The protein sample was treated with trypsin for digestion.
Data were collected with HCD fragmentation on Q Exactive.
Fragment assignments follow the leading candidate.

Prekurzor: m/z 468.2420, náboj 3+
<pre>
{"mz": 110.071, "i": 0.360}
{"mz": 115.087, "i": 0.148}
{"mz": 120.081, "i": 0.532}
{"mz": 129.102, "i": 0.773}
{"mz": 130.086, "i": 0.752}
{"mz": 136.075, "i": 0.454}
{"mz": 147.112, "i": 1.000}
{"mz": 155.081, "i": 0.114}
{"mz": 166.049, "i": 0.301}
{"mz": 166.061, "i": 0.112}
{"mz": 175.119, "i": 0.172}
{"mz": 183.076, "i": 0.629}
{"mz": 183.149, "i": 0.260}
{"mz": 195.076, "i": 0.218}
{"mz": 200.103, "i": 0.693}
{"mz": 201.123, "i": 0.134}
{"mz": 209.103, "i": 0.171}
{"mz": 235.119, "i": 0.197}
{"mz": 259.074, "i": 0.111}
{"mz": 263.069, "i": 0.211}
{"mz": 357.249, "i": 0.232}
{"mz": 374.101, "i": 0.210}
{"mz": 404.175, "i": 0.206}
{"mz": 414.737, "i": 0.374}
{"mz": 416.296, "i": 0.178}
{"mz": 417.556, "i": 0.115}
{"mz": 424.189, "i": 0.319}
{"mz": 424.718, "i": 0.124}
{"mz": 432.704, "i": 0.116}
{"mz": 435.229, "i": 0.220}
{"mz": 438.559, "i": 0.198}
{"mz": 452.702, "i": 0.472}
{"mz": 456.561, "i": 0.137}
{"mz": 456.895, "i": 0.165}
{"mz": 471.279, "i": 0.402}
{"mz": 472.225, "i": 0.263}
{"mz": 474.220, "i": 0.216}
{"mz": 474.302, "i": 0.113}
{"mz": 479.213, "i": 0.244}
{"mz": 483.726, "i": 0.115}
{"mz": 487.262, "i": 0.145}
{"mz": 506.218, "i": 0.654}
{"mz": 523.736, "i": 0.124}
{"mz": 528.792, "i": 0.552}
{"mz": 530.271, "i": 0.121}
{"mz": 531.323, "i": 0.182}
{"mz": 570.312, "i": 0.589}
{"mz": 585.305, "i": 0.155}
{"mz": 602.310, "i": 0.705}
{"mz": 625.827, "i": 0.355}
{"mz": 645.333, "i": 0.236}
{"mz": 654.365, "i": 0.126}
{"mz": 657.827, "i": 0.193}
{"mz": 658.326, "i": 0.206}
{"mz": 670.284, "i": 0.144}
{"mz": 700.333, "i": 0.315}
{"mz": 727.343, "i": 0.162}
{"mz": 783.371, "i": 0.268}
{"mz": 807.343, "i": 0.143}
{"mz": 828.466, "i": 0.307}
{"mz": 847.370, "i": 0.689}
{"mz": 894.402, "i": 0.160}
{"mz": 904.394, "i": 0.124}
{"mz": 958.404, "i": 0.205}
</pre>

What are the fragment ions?
- y1 +K, 147.112
- y3 +PI, 357.249
- y8, 828.466
- y8(2+), 414.737
- y9(2+) +L, 471.279
- y10(2+) +D, 528.792
- y11(2+) +M[+15.9949], 602.310
- b2 +AQ, 200.103
- b10(2+), 523.736
- y1-18, 129.102
- y1-17, 130.086
- y11-64(2+), 570.312
- y12-17(2+), 657.827
- b2-17, 183.076
- y12-17(2+) iso1, 658.326

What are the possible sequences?
AQM[+15.9949]DLSGRGNPIK, 0.99

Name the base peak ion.
The annotation at m/z 147.112 is y1, which stands for the last residue (K), charge 1+.

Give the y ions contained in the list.
y1, y3, y8, y9, y10 and y11.

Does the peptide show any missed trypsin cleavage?
1 skipped, after R8.